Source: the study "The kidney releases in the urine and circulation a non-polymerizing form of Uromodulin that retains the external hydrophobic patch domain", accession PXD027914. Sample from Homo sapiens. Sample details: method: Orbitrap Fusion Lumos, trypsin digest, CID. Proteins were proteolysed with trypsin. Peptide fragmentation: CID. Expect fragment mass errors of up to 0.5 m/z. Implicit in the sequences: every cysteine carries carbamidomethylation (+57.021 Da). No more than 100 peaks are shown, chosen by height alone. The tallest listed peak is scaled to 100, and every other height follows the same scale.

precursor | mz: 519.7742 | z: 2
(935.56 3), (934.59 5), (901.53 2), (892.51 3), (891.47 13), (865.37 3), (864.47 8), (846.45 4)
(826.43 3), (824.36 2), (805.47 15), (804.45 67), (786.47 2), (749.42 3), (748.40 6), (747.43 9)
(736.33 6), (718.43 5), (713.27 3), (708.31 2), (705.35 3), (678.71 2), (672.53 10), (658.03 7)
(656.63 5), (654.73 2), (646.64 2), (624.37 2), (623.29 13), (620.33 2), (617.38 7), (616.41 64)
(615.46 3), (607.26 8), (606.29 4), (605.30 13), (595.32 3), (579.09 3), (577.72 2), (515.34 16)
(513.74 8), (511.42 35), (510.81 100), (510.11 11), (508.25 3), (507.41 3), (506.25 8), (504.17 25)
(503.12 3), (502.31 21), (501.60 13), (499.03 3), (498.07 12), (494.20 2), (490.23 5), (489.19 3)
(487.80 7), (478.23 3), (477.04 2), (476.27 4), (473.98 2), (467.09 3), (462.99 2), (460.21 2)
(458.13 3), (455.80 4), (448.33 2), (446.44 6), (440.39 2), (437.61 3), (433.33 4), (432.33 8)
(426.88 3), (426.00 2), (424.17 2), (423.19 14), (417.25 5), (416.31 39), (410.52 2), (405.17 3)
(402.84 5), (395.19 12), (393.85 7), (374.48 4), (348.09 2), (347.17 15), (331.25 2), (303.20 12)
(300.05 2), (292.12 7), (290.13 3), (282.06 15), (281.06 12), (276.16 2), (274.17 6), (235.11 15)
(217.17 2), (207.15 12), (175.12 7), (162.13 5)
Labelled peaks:
175.12: y1 +R
303.20: y2 +Q
416.31: y3 +L
515.34: y4 +V
616.41: y5 +T
747.43: y6 +M
804.45: y7 +G
891.47: y8 +S
235.11: b2 +FS
292.12: b3 +G
423.19: b4 +M
623.29: b6 +TV
736.33: b7 +L
864.47: b8 +Q
786.47: y7-H2O
217.17: b2-H2O
274.17: b3-H2O
405.17: b4-H2O
506.25: b5-H2O
605.30: b6-H2O
718.43: b7-H2O
846.45: b8-H2O
207.15: a2
395.19: a4
510.81: precursor-H2O^2
417.25: y3 iso1
424.17: b4 iso1
507.41: b5-H2O iso1
606.29: b6-H2O iso1
617.38: y5 iso1
624.37: b6 iso1
748.40: y6 iso1
805.47: y7 iso1
865.37: b8 iso1
892.51: y8 iso1
Sequence: FSGMTVLQR
Posterior probability: 99%
Modifications: none; Mass error: +1.0 ppm; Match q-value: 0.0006; Protein: Platelet glycoprotein V (GP5, P40197); Protein's organism: Homo sapiens; Measured neutral mass: 1037.534 Da; Termini: one end was not made by the enzyme; Stretches of unproven order: none